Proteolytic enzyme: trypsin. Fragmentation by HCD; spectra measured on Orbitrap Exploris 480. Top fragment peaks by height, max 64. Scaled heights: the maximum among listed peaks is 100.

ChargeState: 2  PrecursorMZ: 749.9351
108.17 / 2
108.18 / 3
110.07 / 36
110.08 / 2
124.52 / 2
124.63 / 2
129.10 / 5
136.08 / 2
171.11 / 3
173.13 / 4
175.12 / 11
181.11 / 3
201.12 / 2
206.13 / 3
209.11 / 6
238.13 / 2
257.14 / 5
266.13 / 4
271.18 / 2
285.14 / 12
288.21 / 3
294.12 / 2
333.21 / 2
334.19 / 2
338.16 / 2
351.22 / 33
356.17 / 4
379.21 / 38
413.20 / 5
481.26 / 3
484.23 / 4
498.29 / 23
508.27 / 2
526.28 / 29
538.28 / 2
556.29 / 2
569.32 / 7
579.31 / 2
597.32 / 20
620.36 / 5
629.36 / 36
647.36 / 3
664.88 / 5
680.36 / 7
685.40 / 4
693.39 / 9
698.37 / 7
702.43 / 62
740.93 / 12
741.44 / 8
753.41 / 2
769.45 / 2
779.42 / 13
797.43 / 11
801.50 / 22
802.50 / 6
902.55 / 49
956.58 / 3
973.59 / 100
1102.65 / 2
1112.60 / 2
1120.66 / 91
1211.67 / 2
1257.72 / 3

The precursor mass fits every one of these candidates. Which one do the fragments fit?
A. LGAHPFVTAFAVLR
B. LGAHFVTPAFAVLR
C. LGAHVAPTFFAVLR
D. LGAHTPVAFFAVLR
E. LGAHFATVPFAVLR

E - LGAHFATVPFAVLR.

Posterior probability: 0.99
Assigned peaks: 110.07 [immonium H]; 171.11 [b2]; 173.13 [TV-CO internal]; 175.12 [y1]; 181.11 [AH-CO internal]; 201.12 [TV internal]; 209.11 [AH internal]; 257.14 [HF-CO internal]; 266.13 [GAH internal]; 271.18 [y2-NH3]; 285.14 [HF internal]; 288.21 [y2]; 351.22 [a4]; 356.17 [AHF internal]; 379.21 [b4]; 413.20 [GAHF internal]; 498.29 [a5]; 508.27 [b5-H2O]; 526.28 [b5]; 569.32 [a6]; 579.31 [b6-H2O]; 597.32 [b6]; 620.36 [y11-H2O^2+]; 629.36 [y11^2+]; 664.88 [y12^2+]; 680.36 [b7-H2O]; 685.40 [y6-NH3]; 693.39 [y13^2+]; 698.37 [b7]; 702.43 [y6]; 740.93 [precursor-H2O^2+]; 769.45 [a8]; 779.42 [b8-H2O]; 797.43 [b8]; 801.50 [y7]; 902.55 [y8]; 973.59 [y9]; 1102.65 [y10-H2O]; 1112.60 [b11]; 1120.66 [y10]; 1211.67 [b12]; 1257.72 [y11]